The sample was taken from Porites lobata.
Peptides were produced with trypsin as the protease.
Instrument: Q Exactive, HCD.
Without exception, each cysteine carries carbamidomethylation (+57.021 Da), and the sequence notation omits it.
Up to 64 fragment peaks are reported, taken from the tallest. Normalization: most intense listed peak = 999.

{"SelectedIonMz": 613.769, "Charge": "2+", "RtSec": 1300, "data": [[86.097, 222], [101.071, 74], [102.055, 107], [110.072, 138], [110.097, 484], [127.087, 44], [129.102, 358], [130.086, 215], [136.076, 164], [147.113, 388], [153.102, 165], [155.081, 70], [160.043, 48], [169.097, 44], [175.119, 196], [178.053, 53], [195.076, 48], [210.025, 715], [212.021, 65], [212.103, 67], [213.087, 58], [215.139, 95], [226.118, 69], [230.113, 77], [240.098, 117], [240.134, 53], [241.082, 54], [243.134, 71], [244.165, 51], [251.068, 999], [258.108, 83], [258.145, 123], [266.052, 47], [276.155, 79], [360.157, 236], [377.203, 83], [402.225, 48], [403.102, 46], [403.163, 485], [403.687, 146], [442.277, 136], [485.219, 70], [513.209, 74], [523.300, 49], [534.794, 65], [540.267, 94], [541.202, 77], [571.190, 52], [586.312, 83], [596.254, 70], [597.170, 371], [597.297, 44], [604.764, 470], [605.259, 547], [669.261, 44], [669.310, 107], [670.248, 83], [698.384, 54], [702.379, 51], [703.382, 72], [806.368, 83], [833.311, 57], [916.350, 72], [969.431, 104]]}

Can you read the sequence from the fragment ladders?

The precursor sits at m/z 613.769 with charge 2+, so the neutral mass is 1225.523 Da.

y series from the C-terminal end, starting value H2O + H+ (19.018):
y1 147.113: +128.095 = K
y2 276.155: +129.042 = E
y3 377.203: +101.048 = T
y4 540.267: +163.064 = Y
y5 669.310: +129.043 = E
y6 806.368: +137.058 = H
y7 969.431: +163.063 = Y
Final y -> MH+: 257.10 = a gap consistent with A + W, or C(+57.02) + P, or E + Q

So far the sequence reads <257.10>YHEYTEK, with masses in place of the unread parts.

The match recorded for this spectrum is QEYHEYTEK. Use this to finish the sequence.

Gap 257.10 -> QE (257.101)
The whole peptide comes to 1225.525 Da, against 1225.523 measured.

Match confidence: near certain
Explained peaks: a(1) = 101.071, imm. E = 102.055, imm. H = 110.072, y(1)-H2O = 129.102, y(1)-NH3 = 130.086, imm. Y = 136.076, y(1) = 147.113, a(2) = 230.113, b(2)-H2O = 240.098, b(2)-NH3 = 241.082, b(2) = 258.108, y(2)-H2O = 258.145, y(2) = 276.155, y(3) = 377.203, b(3)-H2O = 403.163, y(6)^2+ = 403.687, y(7)^2+ = 485.219, y(4) = 540.267, b(4)-NH3 = 541.202, precursor-H2O^2+ = 604.764, precursor-NH3^2+ = 605.259, b(5)-H2O = 669.261, y(5) = 669.310, b(5)-NH3 = 670.248, y(6) = 806.368, b(6)-NH3 = 833.311, y(7) = 969.431